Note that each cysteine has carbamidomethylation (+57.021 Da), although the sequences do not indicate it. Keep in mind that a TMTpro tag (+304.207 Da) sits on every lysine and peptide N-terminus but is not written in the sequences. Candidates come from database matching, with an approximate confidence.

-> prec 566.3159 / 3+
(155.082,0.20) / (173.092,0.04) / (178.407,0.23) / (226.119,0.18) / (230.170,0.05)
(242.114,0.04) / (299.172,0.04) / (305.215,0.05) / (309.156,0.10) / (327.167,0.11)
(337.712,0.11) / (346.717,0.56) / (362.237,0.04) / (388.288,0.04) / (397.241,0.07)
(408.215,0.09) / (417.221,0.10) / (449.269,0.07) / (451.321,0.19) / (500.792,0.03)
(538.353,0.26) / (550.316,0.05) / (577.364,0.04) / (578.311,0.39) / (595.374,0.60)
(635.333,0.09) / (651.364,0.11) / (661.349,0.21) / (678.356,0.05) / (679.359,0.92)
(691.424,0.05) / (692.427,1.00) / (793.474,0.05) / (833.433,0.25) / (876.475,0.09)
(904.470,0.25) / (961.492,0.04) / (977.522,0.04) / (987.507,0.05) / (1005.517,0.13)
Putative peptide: GSETPGATPGSK (confidence 99%)
Mods: only the fixed ones
Formula: C60[13C]14H123N15[15N]4O25
Monoisotopic mass: 1695.9289 Da
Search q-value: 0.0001
From protein: Splicing factor 3B subunit 1 (SF3B1, O75533)
Species: Homo sapiens
Matched peaks:
  155.082 int. PG
  173.092 int. AT
  226.119 int. PGA
  242.114 int. PGS
  305.215 cleaved tag
  327.167 int. TPGA
  337.712 y4-H2O 2+
  346.717 y4 2+
  362.237 b1
  397.241 y5 2+
  449.269 b2
  451.321 y1
  500.792 y8-H2O 2+
  538.353 y2
  550.316 a3
  577.364 y3-H2O
  578.311 b3
  595.374 y3
  651.364 a4
  661.349 b4-H2O
  679.359 b4
  692.427 y4
  793.474 y5
  833.433 b6
  876.475 a7
  904.470 b7
  977.522 a8
  987.507 b8-H2O
  1005.517 b8

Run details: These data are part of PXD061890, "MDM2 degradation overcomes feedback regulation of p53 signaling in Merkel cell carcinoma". The sample material stems from Homo sapiens. Peptides were generated by digestion with trypsin. The instrument in this experiment was Orbitrap Fusion Lumos; ions were fragmented by HCD.